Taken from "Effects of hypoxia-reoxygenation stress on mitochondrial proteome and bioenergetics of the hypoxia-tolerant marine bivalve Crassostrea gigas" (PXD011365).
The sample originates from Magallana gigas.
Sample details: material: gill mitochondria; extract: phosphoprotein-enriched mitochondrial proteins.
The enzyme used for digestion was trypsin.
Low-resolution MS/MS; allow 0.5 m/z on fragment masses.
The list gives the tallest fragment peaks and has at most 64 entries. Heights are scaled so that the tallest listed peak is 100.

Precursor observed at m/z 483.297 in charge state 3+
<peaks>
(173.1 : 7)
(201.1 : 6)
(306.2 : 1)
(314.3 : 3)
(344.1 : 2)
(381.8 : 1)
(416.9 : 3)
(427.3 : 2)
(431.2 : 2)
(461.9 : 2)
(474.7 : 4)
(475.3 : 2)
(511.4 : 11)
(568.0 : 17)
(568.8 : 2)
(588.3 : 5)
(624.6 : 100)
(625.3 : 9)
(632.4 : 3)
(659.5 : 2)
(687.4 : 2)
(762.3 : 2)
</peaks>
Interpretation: SLLLVHPTLWLR
How sure: confident, 99%
Modified residues: none
Matched intensity: 81%
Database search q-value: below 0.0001
Ions assigned:
ion	m/z
y10^2	624.6
y9^2	568.0
y8^2	511.4
a2	173.1
b2	201.1
y10^3	416.9
b3	314.3
y7^2	461.9
b4	427.3